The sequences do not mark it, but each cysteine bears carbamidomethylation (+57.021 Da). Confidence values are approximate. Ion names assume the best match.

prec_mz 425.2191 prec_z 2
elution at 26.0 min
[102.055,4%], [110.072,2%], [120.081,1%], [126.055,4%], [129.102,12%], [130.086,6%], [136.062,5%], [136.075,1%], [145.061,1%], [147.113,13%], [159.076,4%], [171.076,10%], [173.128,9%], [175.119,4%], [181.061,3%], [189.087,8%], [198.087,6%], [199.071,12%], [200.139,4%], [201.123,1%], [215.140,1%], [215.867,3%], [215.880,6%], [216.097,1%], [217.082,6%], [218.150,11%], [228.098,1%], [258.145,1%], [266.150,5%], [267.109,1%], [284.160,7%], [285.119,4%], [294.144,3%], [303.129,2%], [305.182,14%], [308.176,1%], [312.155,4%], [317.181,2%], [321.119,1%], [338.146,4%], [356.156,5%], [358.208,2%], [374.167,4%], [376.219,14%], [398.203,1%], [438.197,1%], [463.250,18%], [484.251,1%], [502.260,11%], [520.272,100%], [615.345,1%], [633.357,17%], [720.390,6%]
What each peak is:
- a1, 102.055
- y1-18, 129.102
- y1-17, 130.086
- GS internal, 145.061
- y1, 147.113
- SA internal, 159.076
- a2, 189.087
- GSA-18 internal, 198.087
- b2-18, 199.071
- y2-18, 200.139
- y2-17, 201.123
- GSA internal, 216.097
- b2, 217.082
- y2, 218.150
- SIG internal, 258.145
- GSAS internal, 303.129
- y3, 305.182
- y7-18^2+, 308.176
- b3-18, 312.155
- y7^2+, 317.181
- y4-18, 358.208
- y4, 376.219
- y5, 463.250
- y6-18, 502.260
- y6, 520.272
- y7-18, 615.345
- y7, 633.357
- y8, 720.390
Match: ESIGSASAK (near certain, 99%)
Precursor error: -0.4 ppm
Bonds covered: 8 of 8
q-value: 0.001

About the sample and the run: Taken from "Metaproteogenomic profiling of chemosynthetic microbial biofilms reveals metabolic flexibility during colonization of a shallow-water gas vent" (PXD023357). Proteins were cut into peptides with trypsin.